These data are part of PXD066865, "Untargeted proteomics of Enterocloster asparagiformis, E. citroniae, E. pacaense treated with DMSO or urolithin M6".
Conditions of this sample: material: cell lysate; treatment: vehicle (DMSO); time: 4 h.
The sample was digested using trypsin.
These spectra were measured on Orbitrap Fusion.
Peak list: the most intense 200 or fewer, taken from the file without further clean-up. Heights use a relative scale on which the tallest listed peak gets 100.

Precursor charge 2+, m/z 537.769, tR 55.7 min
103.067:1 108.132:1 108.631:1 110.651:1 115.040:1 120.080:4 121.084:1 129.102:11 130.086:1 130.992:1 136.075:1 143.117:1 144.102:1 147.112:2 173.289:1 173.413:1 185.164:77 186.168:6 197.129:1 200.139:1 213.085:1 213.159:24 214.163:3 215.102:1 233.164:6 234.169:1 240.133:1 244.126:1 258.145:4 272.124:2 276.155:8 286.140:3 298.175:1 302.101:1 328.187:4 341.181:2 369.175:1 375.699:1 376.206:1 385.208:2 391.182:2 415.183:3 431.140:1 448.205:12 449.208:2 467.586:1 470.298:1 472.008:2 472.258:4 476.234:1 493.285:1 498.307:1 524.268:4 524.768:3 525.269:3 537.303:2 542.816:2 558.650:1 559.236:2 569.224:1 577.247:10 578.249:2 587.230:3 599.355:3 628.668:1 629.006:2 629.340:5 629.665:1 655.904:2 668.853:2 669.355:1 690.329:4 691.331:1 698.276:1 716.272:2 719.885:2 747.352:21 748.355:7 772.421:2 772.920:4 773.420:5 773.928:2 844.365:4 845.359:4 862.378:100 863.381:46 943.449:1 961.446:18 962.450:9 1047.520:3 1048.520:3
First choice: IVDGLEGDEK, probability 0.99
Monoisotopic mass: 1073.5241 Da
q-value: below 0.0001
From protein: Chaperonin GroEL (groL, A0A3E2VRF1)
Protein positions: 427-436
Taxon: Enterocloster citroniae
Peak labels:
- 129.10: y1-H2O
- 130.09: y1-NH3
- 147.11: y1
- 185.16: a2
- 186.17: a2 isotope
- 213.16: b2
- 214.16: b2 isotope
- 215.10: internal VD
- 258.15: y2-H2O
- 272.12: internal VDG
- 276.16: y2
- 286.14: internal DGL
- 328.19: b3
- 385.21: b4
- 391.18: y3
- 415.18: internal DGLE
- 431.14: internal EGDE
- 448.21: y4
- 449.21: y4 isotope
- 559.24: y5-H2O
- 577.25: y5
- 578.25: y5 isotope
- 690.33: y6
- 691.33: y6 isotope
- 747.35: y7
- 748.36: y7 isotope
- 844.37: y8-H2O
- 862.38: y8
- 863.38: y8 isotope
- 961.45: y9
- 962.45: y9 isotope